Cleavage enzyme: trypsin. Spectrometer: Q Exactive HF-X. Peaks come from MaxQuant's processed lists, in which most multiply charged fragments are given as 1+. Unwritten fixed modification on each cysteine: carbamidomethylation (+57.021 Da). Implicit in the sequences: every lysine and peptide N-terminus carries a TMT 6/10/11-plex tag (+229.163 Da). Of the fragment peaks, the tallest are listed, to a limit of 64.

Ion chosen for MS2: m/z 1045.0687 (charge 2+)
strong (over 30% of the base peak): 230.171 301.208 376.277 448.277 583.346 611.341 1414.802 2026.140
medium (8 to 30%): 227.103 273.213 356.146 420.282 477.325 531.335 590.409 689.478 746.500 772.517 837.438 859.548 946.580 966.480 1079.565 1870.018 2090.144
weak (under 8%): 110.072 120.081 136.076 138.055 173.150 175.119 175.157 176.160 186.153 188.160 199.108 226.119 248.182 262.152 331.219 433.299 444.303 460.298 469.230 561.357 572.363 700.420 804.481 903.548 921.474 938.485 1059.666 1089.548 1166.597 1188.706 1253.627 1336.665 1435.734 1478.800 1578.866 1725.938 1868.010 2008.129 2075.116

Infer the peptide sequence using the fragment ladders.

Precursor m/z 1045.0687, charge 2+, neutral mass 2088.123 Da.

y fragments, read from the C-terminus, starting with one water and one proton (19.018):
y1 376.277: +357.259 = K(+229.16)
y2 477.325: +101.048 = T
y3 590.409: +113.084 = L/I
y4 689.478: +99.069 = V
y 1478.800: +789.322 = an unresolved gap
Spacing between the final y ion and MH+: 610.33 = an unresolved gap

The b ions, taken from the N-terminus, build up from a proton (1.007):
b1 301.208: +300.201 = A with the terminal +229.16
b2 448.277: +147.069 = F
b3 611.341: +163.064 = Y
b5 837.438: +226.097 = a gap, perhaps E + P
b6 966.480: +129.042 = E
b7 1079.565: +113.085 = L/I
b8 1166.597: +87.032 = S
b9 1253.627: +87.030 = S

Joining the ladders at b 1253.627 and y 689.478: 147.03 = M(+15.99)

What the steps support is AFY[226.097]ELSSM[Oxidation]VLTK; they leave the rest open. L = Leu or Ile.

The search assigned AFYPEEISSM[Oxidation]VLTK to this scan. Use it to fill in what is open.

226.097: PE, 226.095 by calculation
Whole peptide: calculated 2088.122 Da, measured 2088.123.

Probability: 99%
Matched peaks: 376.277 is y1, 477.325 is y2, 590.409 is y3, 689.478 is y4, 1478.800 is y11, 301.208 is b1, 448.277 is b2, 611.341 is b3, 837.438 is b5, 966.480 is b6, 1079.565 is b7, 1166.597 is b8, 1253.627 is b9, 460.298 is y2-17, 772.517 is y5-64, 859.548 is y6-64, 946.580 is y7-64, 1059.666 is y8-64, 1188.706 is y9-64, 1414.802 is y11-64, 1336.665 is b10-64, 1435.734 is b11-64, 273.213 is a1, 420.282 is a2, 583.346 is a3, 938.485 is a6, 199.108 is int PE-28, 227.103 is int PE, 356.146 is int PEE, 469.230 is int PEEI, 120.081 is F immonium, 136.076 is Y immonium, 230.171 is tag ion